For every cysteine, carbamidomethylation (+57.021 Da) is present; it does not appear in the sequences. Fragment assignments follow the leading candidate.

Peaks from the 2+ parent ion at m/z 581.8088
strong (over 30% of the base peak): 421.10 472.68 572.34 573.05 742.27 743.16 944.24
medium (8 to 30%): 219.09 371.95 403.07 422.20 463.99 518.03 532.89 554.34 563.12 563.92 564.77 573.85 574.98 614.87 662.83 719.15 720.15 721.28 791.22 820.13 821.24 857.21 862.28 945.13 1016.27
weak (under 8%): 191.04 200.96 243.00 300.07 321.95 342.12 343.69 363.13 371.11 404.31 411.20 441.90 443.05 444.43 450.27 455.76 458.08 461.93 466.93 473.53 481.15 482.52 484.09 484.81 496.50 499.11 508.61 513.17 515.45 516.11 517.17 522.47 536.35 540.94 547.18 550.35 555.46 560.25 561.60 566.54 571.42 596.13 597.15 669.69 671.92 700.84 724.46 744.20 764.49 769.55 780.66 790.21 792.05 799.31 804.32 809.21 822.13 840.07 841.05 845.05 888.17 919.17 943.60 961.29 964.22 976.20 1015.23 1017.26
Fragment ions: {"y_4": 516.11, "y_6 +PE": 742.27, "y_6++": 371.95, "y_7 +D": 857.21, "y_8 +S": 944.24, "y_8++": 472.68, "b_2 +FA": 219.09, "b_4 +SD": 421.10, "b_5 +P": 518.03, "b_8 +EQL": 888.17, "b_9 +K": 1016.27, "y_3-NH3": 371.11, "b_2-H2O": 200.96, "b_4-H2O": 403.07, "a_2": 191.04, "prec-H2O++": 572.34, "b_4 isotope": 422.20, "y_6 isotope": 743.16, "y_8 isotope": 945.13, "b_9 isotope": 1017.26}
Peptide candidates: {"FASDPEQLKK": "99%"}
Calculated monoisotopic mass: 1161.6030 Da
Precursor mass error: +0.1 ppm
Intensity explained: 43%
Bonds covered: 7 of 9
From protein: L-ascorbate peroxidase (KP509_13G046100, A0A8T2THA0)
Taxon: Ceratopteris richardii
Neutral mass: 1161.603 Da
Peptide ends: one end was not made by the enzyme

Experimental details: Taxon: Ceratopteris richardii. Sample conditions: run type: fraction series; material: frond extract; extract: native extract, size exclusion chromatography. Digestion of the proteins employed trypsin. Recorded on Orbitrap Fusion. Low-resolution MS/MS; allow 0.5 m/z on fragment masses.